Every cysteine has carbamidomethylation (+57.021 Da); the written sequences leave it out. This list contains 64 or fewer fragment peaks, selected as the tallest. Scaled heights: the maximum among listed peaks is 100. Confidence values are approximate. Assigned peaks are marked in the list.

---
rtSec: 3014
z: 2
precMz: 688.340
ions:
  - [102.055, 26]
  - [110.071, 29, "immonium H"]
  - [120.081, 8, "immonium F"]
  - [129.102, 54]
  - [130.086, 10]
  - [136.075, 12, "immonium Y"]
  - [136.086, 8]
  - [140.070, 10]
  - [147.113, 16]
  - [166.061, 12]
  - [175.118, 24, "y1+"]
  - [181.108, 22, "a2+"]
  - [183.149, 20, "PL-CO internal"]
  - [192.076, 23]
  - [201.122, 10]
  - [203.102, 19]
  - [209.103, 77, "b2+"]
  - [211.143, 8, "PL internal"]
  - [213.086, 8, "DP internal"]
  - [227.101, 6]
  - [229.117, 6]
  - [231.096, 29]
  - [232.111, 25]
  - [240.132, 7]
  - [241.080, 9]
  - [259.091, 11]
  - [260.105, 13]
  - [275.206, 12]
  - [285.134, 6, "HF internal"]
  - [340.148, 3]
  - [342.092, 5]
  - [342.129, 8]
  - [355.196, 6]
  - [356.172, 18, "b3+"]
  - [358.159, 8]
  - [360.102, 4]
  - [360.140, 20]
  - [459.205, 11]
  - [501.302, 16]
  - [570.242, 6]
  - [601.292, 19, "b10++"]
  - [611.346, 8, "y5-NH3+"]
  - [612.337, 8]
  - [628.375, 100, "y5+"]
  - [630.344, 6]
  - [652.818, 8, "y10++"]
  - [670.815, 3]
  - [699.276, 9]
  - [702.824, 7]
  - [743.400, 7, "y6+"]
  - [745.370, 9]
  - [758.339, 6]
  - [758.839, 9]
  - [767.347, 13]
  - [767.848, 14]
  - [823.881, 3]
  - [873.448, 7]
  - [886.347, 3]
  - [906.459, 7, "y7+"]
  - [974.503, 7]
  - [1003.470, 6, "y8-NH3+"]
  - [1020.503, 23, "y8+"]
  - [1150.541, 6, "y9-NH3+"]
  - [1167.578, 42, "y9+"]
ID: AHFNYDPLKDR
Estimated probability: 99%
Theoretical neutral mass: 1374.6680 Da
Cleavages seen: 7 of 10
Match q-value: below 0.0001
Neutral mass: 1374.665 Da

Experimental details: Sample: Mytilus edulis. Recorded for this sample: material: digestive gland mitochondria; extract: phosphoprotein enrichment; treatment: normoxic control. The peptides come from proteins digested with trypsin. Measured on Q Exactive.